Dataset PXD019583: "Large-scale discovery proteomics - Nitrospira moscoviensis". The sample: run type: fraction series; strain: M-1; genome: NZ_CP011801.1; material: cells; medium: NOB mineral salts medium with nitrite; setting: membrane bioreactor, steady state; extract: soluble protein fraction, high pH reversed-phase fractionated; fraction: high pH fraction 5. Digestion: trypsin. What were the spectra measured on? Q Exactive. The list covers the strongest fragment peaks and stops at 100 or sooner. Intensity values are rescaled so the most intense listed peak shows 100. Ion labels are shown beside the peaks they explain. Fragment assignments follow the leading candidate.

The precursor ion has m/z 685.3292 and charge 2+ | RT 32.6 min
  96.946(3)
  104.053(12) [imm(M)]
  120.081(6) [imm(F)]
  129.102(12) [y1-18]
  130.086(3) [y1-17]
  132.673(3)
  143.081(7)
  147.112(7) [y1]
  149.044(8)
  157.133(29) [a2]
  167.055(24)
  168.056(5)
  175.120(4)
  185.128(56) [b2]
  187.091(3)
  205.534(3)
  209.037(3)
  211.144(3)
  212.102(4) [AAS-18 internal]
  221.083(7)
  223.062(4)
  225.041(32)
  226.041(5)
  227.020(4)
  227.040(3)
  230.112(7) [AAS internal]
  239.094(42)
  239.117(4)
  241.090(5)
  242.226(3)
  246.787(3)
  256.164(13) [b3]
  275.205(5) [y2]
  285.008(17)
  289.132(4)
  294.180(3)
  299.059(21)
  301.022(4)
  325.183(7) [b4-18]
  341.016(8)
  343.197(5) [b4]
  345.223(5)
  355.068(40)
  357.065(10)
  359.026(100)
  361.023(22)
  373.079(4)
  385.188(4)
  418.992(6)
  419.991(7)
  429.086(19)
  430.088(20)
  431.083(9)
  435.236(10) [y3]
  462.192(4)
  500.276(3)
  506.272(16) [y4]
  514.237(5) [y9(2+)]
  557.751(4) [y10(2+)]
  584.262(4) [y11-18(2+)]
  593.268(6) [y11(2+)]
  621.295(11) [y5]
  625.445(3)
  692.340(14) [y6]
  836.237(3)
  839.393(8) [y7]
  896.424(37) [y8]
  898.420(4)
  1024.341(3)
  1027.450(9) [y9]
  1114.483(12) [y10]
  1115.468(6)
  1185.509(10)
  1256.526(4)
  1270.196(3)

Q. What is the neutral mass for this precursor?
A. Multiplying (m/z − 1.00728) by 2 gives a neutral mass of 1368.644 Da.

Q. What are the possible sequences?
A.
#1 IAASMGFADAC(+57.02)KK, probability 0.99